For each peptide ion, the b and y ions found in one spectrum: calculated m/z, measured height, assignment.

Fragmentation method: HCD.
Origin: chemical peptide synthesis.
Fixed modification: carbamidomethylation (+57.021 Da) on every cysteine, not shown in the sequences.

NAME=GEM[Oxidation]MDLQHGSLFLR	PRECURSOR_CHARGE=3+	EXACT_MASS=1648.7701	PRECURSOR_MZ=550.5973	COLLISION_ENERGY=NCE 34
│ Ion m/z │ int │ label │
│ 175.12 │ 62 │ y1 │
│ 187.07 │ 41 │ b2 │
│ 288.20 │ 14 │ y2 │
│ 334.11 │ 8 │ b3 │
│ 415.24 │ 43 │ y7^2 │
│ 435.27 │ 17 │ y3 │
│ 479.27 │ 5 │ y8^2 │
│ 535.81 │ 17 │ y9^2 │
│ 548.36 │ 11 │ y4 │
│ 593.32 │ 33 │ y10^2 │
│ 635.39 │ 20 │ y5 │
│ 658.84 │ 28 │ y11^2 │
│ 692.41 │ 100 │ y6 │
│ 732.36 │ 12 │ y12^2 │
│ 829.47 │ 79 │ y7 │
│ 957.53 │ 26 │ y8 │
│ 1070.61 │ 5 │ y9 │
│ 1185.64 │ 11 │ y10 │

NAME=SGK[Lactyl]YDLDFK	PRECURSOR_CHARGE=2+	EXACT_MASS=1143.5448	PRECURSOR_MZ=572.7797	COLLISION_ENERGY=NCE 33
│ Ion m/z │ int │ label │
│ 145.06 │ 13 │ b2 │
│ 147.11 │ 34 │ y1 │
│ 294.18 │ 81 │ y2 │
│ 345.18 │ 94 │ b3 │
│ 409.21 │ 24 │ y3 │
│ 500.75 │ 9 │ y7^2 │
│ 522.29 │ 27 │ y4 │
│ 529.26 │ 4 │ y8^2 │
│ 623.27 │ 4 │ b5 │
│ 637.32 │ 44 │ y5 │
│ 800.38 │ 100 │ y6 │
│ 1000.50 │ 17 │ y7 │
│ 1057.52 │ 8 │ y8 │

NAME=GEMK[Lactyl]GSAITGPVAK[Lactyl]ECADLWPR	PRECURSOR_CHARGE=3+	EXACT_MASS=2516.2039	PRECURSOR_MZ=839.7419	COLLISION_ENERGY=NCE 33
│ Ion m/z │ int │ label │
│ 175.12 │ 74 │ y1 │
│ 187.07 │ 14 │ b2 │
│ 272.17 │ 100 │ y2 │
│ 458.25 │ 48 │ y3 │
│ 571.34 │ 33 │ y4 │
│ 686.36 │ 21 │ y5 │
│ 733.32 │ 15 │ b7 │
│ 757.40 │ 25 │ y6 │
│ 846.40 │ 11 │ b8 │
│ 1101.52 │ 21 │ b11 │
│ 1200.59 │ 12 │ b12 │
│ 1570.77 │ 12 │ y13 │

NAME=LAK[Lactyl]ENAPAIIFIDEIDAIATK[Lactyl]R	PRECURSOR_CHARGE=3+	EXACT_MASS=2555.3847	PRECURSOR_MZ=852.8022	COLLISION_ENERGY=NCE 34
│ Ion m/z │ int │ label │
│ 175.12 │ 26 │ y1 │
│ 185.13 │ 3 │ b2 │
│ 350.19 │ 2 │ b6^2 │
│ 375.24 │ 15 │ y2 │
│ 385.24 │ 17 │ b3 │
│ 398.71 │ 10 │ b7^2 │
│ 434.23 │ 15 │ b8^2 │
│ 476.28 │ 40 │ y3 │
│ 480.28 │ 2 │ y8^2 │
│ 490.77 │ 19 │ b9^2 │
│ 514.29 │ 8 │ b4 │
│ 547.32 │ 93 │ b10^2 │
│ 547.32 │ 93 │ y4 │
│ 620.85 │ 4 │ b11^2 │
│ 628.33 │ 6 │ b5 │
│ 660.40 │ 44 │ y5 │
│ 677.39 │ 1 │ b12^2 │
│ 699.37 │ 48 │ b6 │
│ 731.44 │ 67 │ y6 │
│ 796.42 │ 7 │ b7 │
│ 846.47 │ 100 │ y7 │
│ 867.46 │ 48 │ b8 │
│ 959.55 │ 41 │ y8 │
│ 980.54 │ 55 │ b9 │
│ 1088.59 │ 30 │ y9 │
│ 1091.59 │ 1 │ b20^2 │
│ 1093.63 │ 24 │ b10 │
│ 1203.62 │ 77 │ y10 │
│ 1240.69 │ 8 │ b11 │
│ 1316.71 │ 29 │ y11 │
│ 1353.78 │ 1 │ b12 │
│ 1463.77 │ 22 │ y12 │
│ 1576.86 │ 5 │ y13 │
│ 1597.85 │ 1 │ b14 │

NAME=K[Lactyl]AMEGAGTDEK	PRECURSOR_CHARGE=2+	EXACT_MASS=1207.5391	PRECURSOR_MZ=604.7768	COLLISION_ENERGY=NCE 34
│ Ion m/z │ int │ label │
│ 147.11 │ 13 │ y1 │
│ 272.16 │ 59 │ b2 │
│ 276.16 │ 18 │ y2 │
│ 391.18 │ 11 │ y3 │
│ 403.20 │ 39 │ b3 │
│ 492.23 │ 7 │ y4 │
│ 532.24 │ 5 │ b4 │
│ 549.25 │ 24 │ y5 │
│ 589.27 │ 2 │ b5 │
│ 620.29 │ 10 │ y6 │
│ 660.30 │ 2 │ b6 │
│ 677.31 │ 62 │ y7 │
│ 717.32 │ 1 │ b7 │
│ 806.35 │ 42 │ y8 │
│ 933.40 │ 2 │ b9 │
│ 937.39 │ 100 │ y9 │
│ 1008.43 │ 49 │ y10 │

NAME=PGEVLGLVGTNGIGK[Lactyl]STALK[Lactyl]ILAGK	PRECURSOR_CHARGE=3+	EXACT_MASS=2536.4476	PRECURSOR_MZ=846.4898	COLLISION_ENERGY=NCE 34
│ Ion m/z │ int │ label │
│ 147.11 │ 43 │ y1 │
│ 155.08 │ 22 │ b2 │
│ 204.13 │ 75 │ y2 │
│ 275.17 │ 84 │ y3 │
│ 284.12 │ 60 │ b3 │
│ 383.19 │ 71 │ b4 │
│ 388.26 │ 81 │ y4 │
│ 496.28 │ 35 │ b5 │
│ 501.34 │ 31 │ y5 │
│ 553.30 │ 30 │ b6 │
│ 666.38 │ 71 │ b7 │
│ 701.46 │ 49 │ y6 │
│ 765.45 │ 57 │ b8 │
│ 776.42 │ 10 │ b16^2 │
│ 814.54 │ 49 │ y7 │
│ 822.47 │ 11 │ b9 │
│ 885.58 │ 36 │ y8 │
│ 986.62 │ 52 │ y9 │
│ 1073.66 │ 100 │ y10 │
│ 1094.58 │ 36 │ b12 │
│ 1207.67 │ 16 │ b13 │
│ 1264.69 │ 20 │ b14 │
│ 1273.77 │ 12 │ y11 │
│ 1330.79 │ 78 │ y12 │

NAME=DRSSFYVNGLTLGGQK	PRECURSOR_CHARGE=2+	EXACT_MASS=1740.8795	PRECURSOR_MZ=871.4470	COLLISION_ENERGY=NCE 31
│ Ion m/z │ int │ label │
│ 147.11 │ 64 │ y1 │
│ 272.14 │ 11 │ b2 │
│ 275.17 │ 14 │ y2 │
│ 332.19 │ 31 │ y3 │
│ 359.17 │ 3 │ b3 │
│ 389.21 │ 100 │ y4 │
│ 446.20 │ 3 │ b4 │
│ 485.22 │ 3 │ b8^2 │
│ 502.30 │ 48 │ y5 │
│ 513.74 │ 16 │ b9^2 │
│ 570.28 │ 1 │ b10^2 │
│ 593.27 │ 19 │ b5 │
│ 603.35 │ 49 │ y6 │
│ 620.80 │ 2 │ b11^2 │
│ 677.34 │ 3 │ b12^2 │
│ 692.37 │ 2 │ y13^2 │
│ 716.43 │ 8 │ y7 │
│ 734.36 │ 5 │ b14^2 │
│ 756.33 │ 17 │ b6 │
│ 773.45 │ 18 │ y8 │
│ 798.39 │ 3 │ b15^2 │
│ 813.93 │ 54 │ y15^2 │
│ 855.40 │ 30 │ b7 │
│ 969.44 │ 17 │ b8 │
│ 986.56 │ 9 │ y10 │
│ 1026.46 │ 20 │ b9 │
│ 1139.55 │ 30 │ b10 │
│ 1149.63 │ 12 │ y11 │
│ 1240.60 │ 26 │ b11 │
│ 1296.69 │ 2 │ y12 │
│ 1353.68 │ 29 │ b12 │
│ 1383.73 │ 3 │ y13 │
│ 1410.70 │ 7 │ b13 │
│ 1467.72 │ 14 │ b14 │
│ 1470.76 │ 10 │ y14 │
│ 1595.78 │ 4 │ b15 │

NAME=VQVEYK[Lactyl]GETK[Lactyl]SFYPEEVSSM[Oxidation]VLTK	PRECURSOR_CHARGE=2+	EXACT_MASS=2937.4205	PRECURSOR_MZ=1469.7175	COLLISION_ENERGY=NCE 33
│ Ion m/z │ int │ label │
│ 228.13 │ 100 │ b2 │
│ 248.16 │ 26 │ y2 │
│ 327.20 │ 32 │ b3 │
│ 456.25 │ 30 │ b4 │
│ 1235.62 │ 75 │ y11 │
│ 1398.68 │ 36 │ y12 │

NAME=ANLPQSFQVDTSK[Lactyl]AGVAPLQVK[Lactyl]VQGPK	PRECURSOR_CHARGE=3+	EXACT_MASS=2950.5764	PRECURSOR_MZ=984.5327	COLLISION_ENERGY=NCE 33
│ Ion m/z │ int │ label │
│ 147.11 │ 9 │ y1 │
│ 186.09 │ 27 │ b2 │
│ 244.17 │ 5 │ y2 │
│ 299.17 │ 15 │ b3 │
│ 301.19 │ 12 │ y3 │
│ 396.22 │ 3 │ b4 │
│ 429.25 │ 14 │ y4 │
│ 528.31 │ 12 │ y5 │
│ 583.35 │ 25 │ y10^2 │
│ 618.87 │ 7 │ y11^2 │
│ 728.43 │ 19 │ y6 │
│ 758.38 │ 13 │ b7 │
│ 780.39 │ 4 │ b14^2 │
│ 827.50 │ 19 │ y7 │
│ 886.44 │ 7 │ b8 │
│ 955.56 │ 19 │ y8 │
│ 984.04 │ 14 │ y18^2 │
│ 985.51 │ 36 │ b9 │
│ 1068.64 │ 6 │ y9 │
│ 1165.69 │ 100 │ y10 │
│ 1201.58 │ 4 │ b11 │
│ 1236.73 │ 35 │ y11 │
│ 1288.62 │ 4 │ b12 │
│ 1335.80 │ 4 │ y12 │
│ 1392.82 │ 16 │ y13 │
│ 1463.86 │ 10 │ y14 │

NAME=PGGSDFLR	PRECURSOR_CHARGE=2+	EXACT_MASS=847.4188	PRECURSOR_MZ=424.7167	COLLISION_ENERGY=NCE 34
│ Ion m/z │ int │ label │
│ 155.08 │ 10 │ b2 │
│ 175.12 │ 28 │ y1 │
│ 212.10 │ 3 │ b3 │
│ 288.20 │ 3 │ y2 │
│ 299.14 │ 1 │ b4 │
│ 376.19 │ 1 │ y7^2 │
│ 414.16 │ 2 │ b5 │
│ 435.27 │ 24 │ y3 │
│ 550.30 │ 4 │ y4 │
│ 561.23 │ 1 │ b6 │
│ 637.33 │ 4 │ y5 │
│ 694.35 │ 19 │ y6 │
│ 751.37 │ 100 │ y7 │

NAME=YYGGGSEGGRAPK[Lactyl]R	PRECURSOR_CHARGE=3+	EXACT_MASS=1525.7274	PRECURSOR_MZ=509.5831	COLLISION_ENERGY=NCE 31
│ Ion m/z │ int │ label │
│ 175.12 │ 5 │ y1 │
│ 236.65 │ 1 │ y3^2 │
│ 327.13 │ 5 │ b2 │
│ 350.22 │ 1 │ y5^2 │
│ 375.24 │ 1 │ y2 │
│ 378.73 │ 1 │ y6^2 │
│ 384.16 │ 1 │ b3 │
│ 407.24 │ 5 │ y7^2 │
│ 441.18 │ 1 │ b4 │
│ 471.76 │ 1 │ y8^2 │
│ 472.29 │ 2 │ y3 │
│ 498.20 │ 1 │ b5 │
│ 515.28 │ 1 │ y9^2 │
│ 528.23 │ 1 │ b11^2 │
│ 543.32 │ 2 │ y4 │
│ 543.79 │ 3 │ y10^2 │
│ 572.30 │ 11 │ y11^2 │
│ 585.23 │ 1 │ b6 │
│ 600.81 │ 100 │ y12^2 │
│ 682.34 │ 30 │ y13^2 │
│ 699.43 │ 1 │ y5 │
│ 756.45 │ 1 │ y6 │
│ 813.47 │ 1 │ y7 │
│ 942.51 │ 1 │ y8 │
│ 1029.54 │ 1 │ y9 │

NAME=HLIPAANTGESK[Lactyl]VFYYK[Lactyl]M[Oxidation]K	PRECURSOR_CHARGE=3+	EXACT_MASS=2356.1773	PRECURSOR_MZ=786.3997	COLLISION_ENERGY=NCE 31
│ Ion m/z │ int │ label │
│ 147.11 │ 51 │ y1 │
│ 251.15 │ 56 │ b2 │
│ 294.15 │ 43 │ y2 │
│ 359.21 │ 17 │ b7^2 │
│ 364.23 │ 56 │ b3 │
│ 409.73 │ 8 │ b8^2 │
│ 410.70 │ 6 │ y5^2 │
│ 484.23 │ 4 │ y6^2 │
│ 494.26 │ 46 │ y3 │
│ 502.76 │ 7 │ b10^2 │
│ 532.32 │ 15 │ b5 │
│ 603.36 │ 16 │ b6 │
│ 657.33 │ 63 │ y4 │
│ 677.34 │ 5 │ y9^2 │
│ 717.40 │ 39 │ b7 │
│ 769.40 │ 53 │ b14^2 │
│ 770.37 │ 25 │ y11^2 │
│ 818.45 │ 6 │ b8 │
│ 820.39 │ 61 │ y5 │
│ 875.47 │ 30 │ b9 │
│ 913.44 │ 3 │ y14^2 │
│ 967.46 │ 100 │ y6 │
│ 1004.52 │ 25 │ b10 │
│ 1032.53 │ 3 │ b17^2 │
│ 1066.53 │ 51 │ y7 │
│ 1091.55 │ 46 │ b11 │
│ 1110.57 │ 9 │ y18^2 │
│ 1266.64 │ 1 │ y8 │
│ 1291.66 │ 16 │ b12 │

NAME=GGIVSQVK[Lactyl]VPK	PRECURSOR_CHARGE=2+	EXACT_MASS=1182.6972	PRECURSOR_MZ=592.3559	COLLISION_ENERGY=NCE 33
│ Ion m/z │ int │ label │
│ 147.11 │ 23 │ y1 │
│ 228.13 │ 81 │ b3 │
│ 244.17 │ 80 │ y2 │
│ 327.20 │ 10 │ b4 │
│ 343.23 │ 23 │ y3 │
│ 385.74 │ 2 │ y6^2 │
│ 414.23 │ 10 │ b5 │
│ 429.26 │ 4 │ y7^2 │
│ 478.79 │ 3 │ y8^2 │
│ 542.29 │ 3 │ b6 │
│ 543.35 │ 27 │ y4 │
│ 641.36 │ 2 │ b7 │
│ 642.42 │ 28 │ y5 │
│ 770.48 │ 24 │ y6 │
│ 841.48 │ 6 │ b8 │
│ 857.51 │ 100 │ y7 │
│ 956.58 │ 32 │ y8 │

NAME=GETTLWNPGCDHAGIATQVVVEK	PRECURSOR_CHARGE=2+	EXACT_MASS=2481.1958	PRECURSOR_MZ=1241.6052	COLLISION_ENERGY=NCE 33
│ Ion m/z │ int │ label │
│ 147.11 │ 29 │ y1 │
│ 187.07 │ 13 │ b2 │
│ 276.16 │ 33 │ y2 │
│ 288.12 │ 16 │ b3 │
│ 375.22 │ 61 │ y3 │
│ 389.17 │ 18 │ b4 │
│ 474.29 │ 49 │ y4 │
│ 502.25 │ 34 │ b5 │
│ 573.36 │ 17 │ y5 │
│ 688.33 │ 27 │ b6 │
│ 792.40 │ 8 │ y15^2 │
│ 802.37 │ 22 │ b7 │
│ 802.47 │ 18 │ y7 │
│ 840.92 │ 57 │ y16^2 │
│ 873.50 │ 34 │ y8 │
│ 897.94 │ 16 │ y17^2 │
│ 899.43 │ 8 │ b8 │
│ 990.98 │ 10 │ y18^2 │
│ 1043.61 │ 35 │ y10 │
│ 1114.65 │ 29 │ y11 │
│ 1251.71 │ 30 │ y12 │
│ 1439.60 │ 7 │ b13 │
│ 1583.78 │ 22 │ y15 │
│ 1609.71 │ 10 │ b15 │
│ 1680.84 │ 100 │ y16 │
│ 1794.88 │ 15 │ y17 │